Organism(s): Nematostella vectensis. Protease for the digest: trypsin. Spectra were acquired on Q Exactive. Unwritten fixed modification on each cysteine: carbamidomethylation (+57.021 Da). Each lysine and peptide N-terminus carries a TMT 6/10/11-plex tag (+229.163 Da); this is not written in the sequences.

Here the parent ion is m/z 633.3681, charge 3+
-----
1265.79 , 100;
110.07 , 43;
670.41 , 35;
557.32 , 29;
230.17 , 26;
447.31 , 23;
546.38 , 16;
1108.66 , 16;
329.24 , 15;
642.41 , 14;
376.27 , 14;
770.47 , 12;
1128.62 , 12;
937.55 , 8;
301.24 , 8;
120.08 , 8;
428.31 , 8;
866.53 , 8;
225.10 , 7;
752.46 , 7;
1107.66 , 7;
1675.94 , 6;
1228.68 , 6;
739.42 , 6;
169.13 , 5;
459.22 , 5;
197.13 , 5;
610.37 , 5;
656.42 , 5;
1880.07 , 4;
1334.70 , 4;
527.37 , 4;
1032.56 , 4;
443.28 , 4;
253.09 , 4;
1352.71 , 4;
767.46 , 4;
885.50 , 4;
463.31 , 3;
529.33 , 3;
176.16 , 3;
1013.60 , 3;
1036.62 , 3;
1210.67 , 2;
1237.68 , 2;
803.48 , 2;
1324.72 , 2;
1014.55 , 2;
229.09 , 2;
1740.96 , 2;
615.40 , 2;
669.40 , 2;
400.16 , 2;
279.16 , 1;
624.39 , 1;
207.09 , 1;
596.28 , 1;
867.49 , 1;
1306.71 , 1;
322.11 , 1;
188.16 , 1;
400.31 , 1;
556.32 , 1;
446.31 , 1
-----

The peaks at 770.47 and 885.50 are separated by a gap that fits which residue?
Between the peaks lies a gap of 115.03, matching aspartate (D), for which the residue mass is 115.03.

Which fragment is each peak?
| m/z | ion |
|---|---|
| 110.07 | Imm-H |
| 120.08 | Imm-F |
| 169.13 | int(PV-CO) |
| 197.13 | int(PV) |
| 207.09 | int(HS-H2O) |
| 225.10 | int(HS) |
| 229.09 | int(NN) |
| 230.17 | tag ion |
| 253.09 | int(DH) |
| 301.24 | a1 |
| 329.24 | b1 |
| 376.27 | y1 |
| 400.16 | int(FDH) |
| 443.28 | b2 |
| 447.31 | y2 |
| 459.22 | int(PVFD) |
| 529.33 | a3 |
| 546.38 | y3 |
| 557.32 | b3 |
| 596.28 | int(PVFDH) |
| 615.40 | y4-H2O |
| 642.41 | a4 |
| 670.41 | b4 |
| 752.46 | y5-H2O |
| 767.46 | b5 |
| 770.47 | y5 |
| 866.53 | b6 |
| 867.49 | y6-H2O |
| 885.50 | y6 |
| 1013.60 | b7 |
| 1014.55 | y7-H2O |
| 1032.56 | y7 |
| 1128.62 | b8 |
| 1210.67 | y9-H2O |
| 1228.68 | y9 |
| 1324.72 | a10 |
| 1334.70 | b10-H2O |
| 1352.71 | b10 |

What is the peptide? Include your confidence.
VNNIPVFDHSVAK
Assignment confidence: confident, 99%

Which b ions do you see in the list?
b1, b2, b3, b4, b5, b6, b7, b8 and b10.

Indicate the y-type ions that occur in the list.
y1, y2, y3, y5, y6, y7 and y9.